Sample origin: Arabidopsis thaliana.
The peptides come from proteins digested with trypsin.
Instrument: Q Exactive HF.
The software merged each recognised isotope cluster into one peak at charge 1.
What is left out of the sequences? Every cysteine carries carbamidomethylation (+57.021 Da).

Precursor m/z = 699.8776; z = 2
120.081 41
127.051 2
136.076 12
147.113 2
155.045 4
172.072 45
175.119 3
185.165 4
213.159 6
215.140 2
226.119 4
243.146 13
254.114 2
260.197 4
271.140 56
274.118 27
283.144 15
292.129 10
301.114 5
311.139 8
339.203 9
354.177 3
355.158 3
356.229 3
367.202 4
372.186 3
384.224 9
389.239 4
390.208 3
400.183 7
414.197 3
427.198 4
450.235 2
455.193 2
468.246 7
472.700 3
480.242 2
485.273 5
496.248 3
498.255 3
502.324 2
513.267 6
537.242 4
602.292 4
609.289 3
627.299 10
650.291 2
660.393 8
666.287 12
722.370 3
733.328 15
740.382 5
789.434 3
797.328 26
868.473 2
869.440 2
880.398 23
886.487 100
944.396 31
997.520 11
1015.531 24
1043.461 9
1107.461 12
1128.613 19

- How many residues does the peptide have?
  A total of 13 residues.

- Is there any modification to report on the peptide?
  No, nothing to report.

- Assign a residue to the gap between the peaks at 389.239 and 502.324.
  The match is leucine or isoleucine (L/I): gap 113.085, residue mass 113.084.

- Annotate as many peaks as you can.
  y1 147.113, b2-17 155.045, b2 172.072, int(VL-28) 185.165, int(VL) 213.159, int(TI) 215.140, a3 243.146, b3-17 254.114, y2 260.197, b3 271.140, a4 356.229, b4 384.224, y3 389.239, a5 485.273, int(PEGTI) 498.255, y4 502.324, b5 513.267, int(PEGTIE) 627.299, y6 660.393, y7 789.434, y8-18 868.473, b9-17 880.398, y8 886.487, y9-18 997.520, y9 1015.531, y10 1128.613

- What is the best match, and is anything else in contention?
  GNVLEPEGTIEIK (very strong, 99%)

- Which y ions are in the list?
  y1, y2, y3, y4, y6, y7, y8, y9 and y10.

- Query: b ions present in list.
  b2, b3, b4 and b5.

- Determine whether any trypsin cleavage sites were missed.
  No missed cleavages.

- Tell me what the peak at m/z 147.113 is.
  What appears at m/z 147.113 is y1, namely the last residue (K), charge 1+.